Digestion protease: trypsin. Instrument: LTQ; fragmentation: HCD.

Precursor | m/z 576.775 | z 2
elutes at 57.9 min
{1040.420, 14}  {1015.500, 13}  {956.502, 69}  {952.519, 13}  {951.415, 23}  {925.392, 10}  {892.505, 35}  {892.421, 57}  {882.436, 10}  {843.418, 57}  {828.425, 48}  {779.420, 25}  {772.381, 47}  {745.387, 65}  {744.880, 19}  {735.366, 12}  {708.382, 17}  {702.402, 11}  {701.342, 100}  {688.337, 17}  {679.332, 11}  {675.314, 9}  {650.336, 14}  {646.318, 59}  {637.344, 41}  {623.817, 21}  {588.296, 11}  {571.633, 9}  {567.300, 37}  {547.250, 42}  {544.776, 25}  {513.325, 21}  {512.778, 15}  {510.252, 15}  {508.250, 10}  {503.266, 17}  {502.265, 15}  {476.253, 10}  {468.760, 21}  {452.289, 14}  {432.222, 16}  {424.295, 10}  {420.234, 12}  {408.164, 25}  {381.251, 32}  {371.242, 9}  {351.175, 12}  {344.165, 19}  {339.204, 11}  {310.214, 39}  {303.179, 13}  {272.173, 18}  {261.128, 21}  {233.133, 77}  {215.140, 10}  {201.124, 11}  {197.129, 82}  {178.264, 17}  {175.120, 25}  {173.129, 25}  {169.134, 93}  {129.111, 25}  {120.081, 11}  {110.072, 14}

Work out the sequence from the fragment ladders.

Precursor at m/z 576.775 and 2+, hence neutral mass 1151.535 Da.

Reading from the C-terminal end, the y series starts at water plus a proton (19.018):
y1 175.120: +156.102 = R
y 303.179: +128.059 = a gap (could be Q, or A + G, in either order)
y 432.222: +129.043 = E
y 547.250: +115.028 = D
y 646.318: +99.068 = V
y 745.387: +99.069 = V
y 892.421: +147.034 = M(+15.99)
Subtract the last y ion from the whole peptide (MH+): 260.12 = a gap (could be L/I + M(+15.99), or P + Y, in either order)

b ladder as read from the N-terminus, with a proton (1.007) as the base:
b2 261.128: +260.121 = a gap (could be L/I + M(+15.99), or P + Y, in either order)
b3 408.164: +147.036 = M(+15.99)

Combined: <gap 260.121>M[+15.9949]VVDE<gap 128.059>R. These steps give only the mass of each gap.

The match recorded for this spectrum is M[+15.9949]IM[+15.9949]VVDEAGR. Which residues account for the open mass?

- M[+15.9949]I: calculated 260.119, observed 260.121
- AG: calculated 128.059, observed 128.059
Calculated mass 1151.531 Da; observed 1151.535 Da.

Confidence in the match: firm
Ion assignments: 175.120 (y1), 303.179 (y3), 432.222 (y4), 547.250 (y5), 646.318 (y6), 745.387 (y7), 892.421 (y8), 261.128 (b2), 408.164 (b3), 828.425 (y8-CH4SO), 197.129 (b2-CH4SO), 344.165 (b3-CH4SO), 588.296 (b5-H2O), 233.133 (a2), 544.776 (p-CH4SO^2+)